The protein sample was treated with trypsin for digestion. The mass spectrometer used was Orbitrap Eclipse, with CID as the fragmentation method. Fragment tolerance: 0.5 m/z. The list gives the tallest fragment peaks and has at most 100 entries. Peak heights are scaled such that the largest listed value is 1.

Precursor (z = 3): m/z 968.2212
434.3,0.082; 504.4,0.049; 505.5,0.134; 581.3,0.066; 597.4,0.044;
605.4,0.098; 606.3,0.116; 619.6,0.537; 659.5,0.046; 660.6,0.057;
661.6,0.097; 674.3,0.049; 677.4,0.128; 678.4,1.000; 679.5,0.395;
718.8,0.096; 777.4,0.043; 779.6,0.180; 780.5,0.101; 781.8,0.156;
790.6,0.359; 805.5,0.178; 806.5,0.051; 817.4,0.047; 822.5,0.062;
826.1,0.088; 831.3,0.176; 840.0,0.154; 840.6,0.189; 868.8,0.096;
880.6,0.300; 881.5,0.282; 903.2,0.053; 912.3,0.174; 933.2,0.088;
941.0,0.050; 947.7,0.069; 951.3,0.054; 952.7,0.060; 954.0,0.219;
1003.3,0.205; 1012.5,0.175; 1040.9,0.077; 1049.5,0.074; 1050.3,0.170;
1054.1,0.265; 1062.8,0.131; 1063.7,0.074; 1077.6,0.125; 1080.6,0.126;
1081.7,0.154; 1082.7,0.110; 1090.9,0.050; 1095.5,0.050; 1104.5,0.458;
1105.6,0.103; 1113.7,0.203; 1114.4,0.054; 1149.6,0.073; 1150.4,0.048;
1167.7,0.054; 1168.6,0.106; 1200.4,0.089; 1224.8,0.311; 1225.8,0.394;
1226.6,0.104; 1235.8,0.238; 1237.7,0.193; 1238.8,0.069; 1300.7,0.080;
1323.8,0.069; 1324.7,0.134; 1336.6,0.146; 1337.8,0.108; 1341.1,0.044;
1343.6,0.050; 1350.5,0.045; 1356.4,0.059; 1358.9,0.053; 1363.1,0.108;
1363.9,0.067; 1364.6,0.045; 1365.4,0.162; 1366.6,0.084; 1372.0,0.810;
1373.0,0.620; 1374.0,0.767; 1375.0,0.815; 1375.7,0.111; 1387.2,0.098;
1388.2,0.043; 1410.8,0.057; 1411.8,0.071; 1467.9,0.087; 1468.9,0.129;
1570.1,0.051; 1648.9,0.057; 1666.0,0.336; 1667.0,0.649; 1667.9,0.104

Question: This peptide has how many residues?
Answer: Number of residues: 23.

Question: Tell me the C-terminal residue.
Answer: R = arginine.

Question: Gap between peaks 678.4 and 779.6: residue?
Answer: The match is threonine (T): gap 101.2, residue mass 101.0.

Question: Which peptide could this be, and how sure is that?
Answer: (tmtpro)-EATAQK(tmtpro)PTGSVGSTVTTPPPLVR (firm)

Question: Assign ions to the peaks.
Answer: 581.3 -> y5; 678.4 -> y6 +P; 779.6 -> y7 +T; 880.6 -> y8 +T; 1080.6 -> y10 +TV; 1167.7 -> y11 +S; 1224.8 -> y12 +G; 1323.8 -> y13 +V; 1410.8 -> y14 +S; 1467.9 -> y15 +G; 1666.0 -> y17 +PT; 434.3 -> b1 +(tmtpro)-E; 505.5 -> b2 +A; 606.3 -> b3 +T; 677.4 -> b4 +A; 805.5 -> b5 +Q; 1237.7 -> b6 +K(tmtpro); 619.6 -> b6++; 718.8 -> b8++ +PT; 790.6 -> b10++ +GS; 840.0 -> b11++ +V; 868.8 -> b12++ +G; 912.3 -> b13++ +S; 1012.5 -> b15++ +TV; 1648.9 -> y17-NH3; 903.2 -> b13-H2O++; 1003.3 -> b15-H2O++; 1062.8 -> b16++ or y10-H2O; 679.5 -> y6 isotope; 780.5 -> y7 isotope; 806.5 -> b5 isotope; 1238.8 -> b6 isotope

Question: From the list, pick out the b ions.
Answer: b1, b2, b3, b4, b5, b6, b8, b10, b11, b12, b13 and b15.

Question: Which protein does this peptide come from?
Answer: Transcriptional repressor p66-alpha (GATAD2A, Q86YP4), residues 173 to 195.

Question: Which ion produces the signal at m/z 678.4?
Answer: The ion y6 accounts for m/z 678.4: the last 6 residues (PPPLVR), charge 1+.

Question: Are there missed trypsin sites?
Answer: No.